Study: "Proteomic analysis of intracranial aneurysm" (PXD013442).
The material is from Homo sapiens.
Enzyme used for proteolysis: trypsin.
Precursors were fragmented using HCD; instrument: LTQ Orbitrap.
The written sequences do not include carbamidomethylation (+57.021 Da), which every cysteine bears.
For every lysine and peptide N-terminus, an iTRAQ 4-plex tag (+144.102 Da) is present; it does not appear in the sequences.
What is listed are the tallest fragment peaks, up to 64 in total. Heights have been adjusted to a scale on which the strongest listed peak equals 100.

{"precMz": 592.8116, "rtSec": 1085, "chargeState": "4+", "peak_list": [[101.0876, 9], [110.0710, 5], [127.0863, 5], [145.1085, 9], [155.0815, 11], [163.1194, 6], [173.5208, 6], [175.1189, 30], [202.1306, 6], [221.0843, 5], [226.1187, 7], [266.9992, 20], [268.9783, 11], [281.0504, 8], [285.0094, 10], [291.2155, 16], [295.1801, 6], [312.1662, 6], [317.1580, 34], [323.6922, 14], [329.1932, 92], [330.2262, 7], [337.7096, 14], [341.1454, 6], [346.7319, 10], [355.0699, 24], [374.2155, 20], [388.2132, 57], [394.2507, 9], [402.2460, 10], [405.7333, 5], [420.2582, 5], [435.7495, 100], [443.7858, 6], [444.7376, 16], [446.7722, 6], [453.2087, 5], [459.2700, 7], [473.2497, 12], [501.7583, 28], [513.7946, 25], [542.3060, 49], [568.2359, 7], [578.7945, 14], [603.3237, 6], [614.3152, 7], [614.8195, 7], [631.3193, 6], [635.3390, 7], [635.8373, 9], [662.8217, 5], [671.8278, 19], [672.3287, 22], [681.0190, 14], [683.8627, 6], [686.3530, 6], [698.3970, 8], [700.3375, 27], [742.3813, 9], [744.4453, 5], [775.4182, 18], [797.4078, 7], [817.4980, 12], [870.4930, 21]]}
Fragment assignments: 175.1189 (y1+ +R); 329.1932 (y3+ +GP); 870.4930 (y7+); 435.7495 (y7++); 513.7946 (y9++ +GV); 635.3390 (y12++ +GAD); 683.8627 (y13++ +P); 797.4078 (y16++ +P[+15.9949]GG); 202.1306 (b1+ +G); 317.1580 (b2+ +D); 295.1801 (b3++ +K); 323.6922 (b4++ +G); 775.4182 (b5+ +E); 388.2132 (b5++); 444.7376 (b6++ +P[+15.9949]); 473.2497 (b7++ +G); 501.7583 (b8++ +G); 578.7945 (b10++ +PG); 614.3152 (b11++ +A); 671.8278 (b12++ +D); 700.3375 (b13++ +G); 312.1662 (y3-NH3+); 662.8217 (b12-H2O++); 127.0863 (int. GP-CO); 155.0815 (int. GP); 226.1187 (int. PGA); 330.2262 (int. KG); 341.1454 (int. PGAD); 453.2087 (int. P[+15.9949]GGPGA); 459.2700 (int. KGE); 542.3060 (int. PGKD); 145.1085 (cleaved tag); 614.8195 (b11++ isotope); 635.8373 (y12++ isotope); 672.3287 (b12++ isotope)
Possible identities:
1. GDKGEP[+15.9949]GGPGADGVPGKDGPR, 90%
Chemical formula: C91[13C]9H162N29[15N]3O34
Monoisotopic mass: 2367.2144 Da
Cleavages seen: 16 of 20
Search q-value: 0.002